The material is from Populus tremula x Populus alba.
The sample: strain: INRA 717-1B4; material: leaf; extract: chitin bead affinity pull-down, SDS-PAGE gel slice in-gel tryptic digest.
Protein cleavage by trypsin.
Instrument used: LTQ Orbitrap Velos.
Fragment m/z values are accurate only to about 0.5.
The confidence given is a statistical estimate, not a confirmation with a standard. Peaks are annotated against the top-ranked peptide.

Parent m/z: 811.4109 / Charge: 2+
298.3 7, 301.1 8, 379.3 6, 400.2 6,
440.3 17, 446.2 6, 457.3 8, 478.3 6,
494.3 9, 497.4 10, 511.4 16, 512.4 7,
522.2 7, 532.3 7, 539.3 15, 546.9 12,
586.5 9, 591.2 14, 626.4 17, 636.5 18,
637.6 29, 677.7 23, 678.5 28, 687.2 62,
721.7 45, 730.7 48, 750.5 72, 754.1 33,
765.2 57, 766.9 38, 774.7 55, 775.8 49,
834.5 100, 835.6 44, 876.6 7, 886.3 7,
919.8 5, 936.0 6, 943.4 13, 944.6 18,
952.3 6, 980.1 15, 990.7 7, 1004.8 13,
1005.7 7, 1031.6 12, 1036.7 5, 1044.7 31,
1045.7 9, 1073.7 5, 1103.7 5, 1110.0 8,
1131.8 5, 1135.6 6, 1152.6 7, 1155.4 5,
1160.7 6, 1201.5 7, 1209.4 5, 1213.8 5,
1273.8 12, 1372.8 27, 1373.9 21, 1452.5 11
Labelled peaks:
- 944.6: y9
- 1031.6: y10 +S
- 1201.5: y12 +GL
- 478.3: b5
- 591.2: b6 +L
- 678.5: b7 +S
- 834.5: b8 +R
- 1044.7: b10 +PI
- 1273.8: b12 +ND
- 637.6: b12^2
- 1372.8: b13 +V
- 687.2: b13^2
- 730.7: b14^2 +S
- 446.2: y5-H2O
- 835.6: b8+i
- 1045.7: b10+i
- 1373.9: b13+i
Leading candidate: AVYSGLSRPINDVSSG - 0.99
Modified residues: none
Monoisotopic mass: 1620.8107 Da
Precursor mass error: -2.2 ppm
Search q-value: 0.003
Measured neutral mass: 1620.807 Da